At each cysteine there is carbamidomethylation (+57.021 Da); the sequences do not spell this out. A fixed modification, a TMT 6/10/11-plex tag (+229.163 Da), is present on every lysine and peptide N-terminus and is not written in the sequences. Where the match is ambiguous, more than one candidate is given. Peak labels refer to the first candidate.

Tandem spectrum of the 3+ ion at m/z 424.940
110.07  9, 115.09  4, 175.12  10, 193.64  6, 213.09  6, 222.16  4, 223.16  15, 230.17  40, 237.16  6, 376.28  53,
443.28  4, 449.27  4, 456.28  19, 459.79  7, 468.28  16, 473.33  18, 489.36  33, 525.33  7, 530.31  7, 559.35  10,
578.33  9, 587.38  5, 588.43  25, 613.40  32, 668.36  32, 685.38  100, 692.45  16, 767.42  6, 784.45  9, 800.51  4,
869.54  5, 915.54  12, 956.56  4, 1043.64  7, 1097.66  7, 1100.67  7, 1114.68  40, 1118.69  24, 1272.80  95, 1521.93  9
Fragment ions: y1 +K at 376.28; y2 +L at 489.36; y3 +V at 588.43; y5 +PD at 800.51; b1++ +R at 193.64; b2++ +S at 237.16; b4 +PD at 685.38; b5 +V at 784.45; b6++ +L at 449.27; b2-NH3 at 456.28; b4-NH3 at 668.36; b5-NH3 at 767.42; p at 1272.80; internal-PD at 213.09; tag ion at 230.17
Assignment: RSPDVLK
Estimated confidence: confident
Modified residues: only the fixed ones; Bond coverage: 5 of 6; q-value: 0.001; Species: Homo sapiens; Measured neutral mass: 1271.798 Da

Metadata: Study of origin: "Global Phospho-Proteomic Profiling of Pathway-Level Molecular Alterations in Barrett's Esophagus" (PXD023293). The sample was taken from Homo sapiens. Experimental condition: material: esophageal biopsy; multiplexed: Barrett's esophagus, paired adjacent normal and non-Barrett's control biopsies. Proteins were subjected to digestion with trypsin. Which instrument? Q Exactive HF-X. Fragments with a clear isotope pattern were recalculated as singly charged ions.